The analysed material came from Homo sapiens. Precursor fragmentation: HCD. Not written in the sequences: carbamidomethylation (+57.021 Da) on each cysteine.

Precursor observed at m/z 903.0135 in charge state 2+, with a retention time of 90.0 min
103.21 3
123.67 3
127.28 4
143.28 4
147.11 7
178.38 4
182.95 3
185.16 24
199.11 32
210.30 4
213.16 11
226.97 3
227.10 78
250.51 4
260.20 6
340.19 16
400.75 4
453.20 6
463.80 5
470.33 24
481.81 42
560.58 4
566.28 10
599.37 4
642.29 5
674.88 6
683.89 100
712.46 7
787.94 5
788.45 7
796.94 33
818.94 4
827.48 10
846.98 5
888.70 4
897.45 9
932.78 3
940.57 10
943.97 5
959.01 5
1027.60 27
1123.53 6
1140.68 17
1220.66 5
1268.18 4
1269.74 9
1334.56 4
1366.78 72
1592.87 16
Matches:
#1 LVPEPELSLDLEPLLK | very likely, 90%
Modifications: none | Calculated monoisotopic mass: 1804.0234 Da | Mass error: -6.0 ppm | Bonds covered: 10 of 15 | Taxon: Homo sapiens | Order not shown by the fragments: L1-V2, P3-E4, P5-E6, P13-L15
Explained peaks: 147.11 -> y1, 185.16 -> a2, 199.11 -> PE-CO internal, 213.16 -> b2, 227.10 -> PE internal, 340.19 -> PEL internal, 453.20 -> PEPE internal, 470.33 -> y4, 566.28 -> PEPEL internal, 599.37 -> y5, 674.88 -> y12-H2O²⁺, 683.89 -> y12²⁺, 712.46 -> y6, 787.94 -> y14-H2O²⁺, 788.45 -> y14-H2O²⁺+i, 796.94 -> y14²⁺, 827.48 -> y7, 940.57 -> y8, 1027.60 -> y9, 1140.68 -> y10, 1366.78 -> y12, 1592.87 -> y14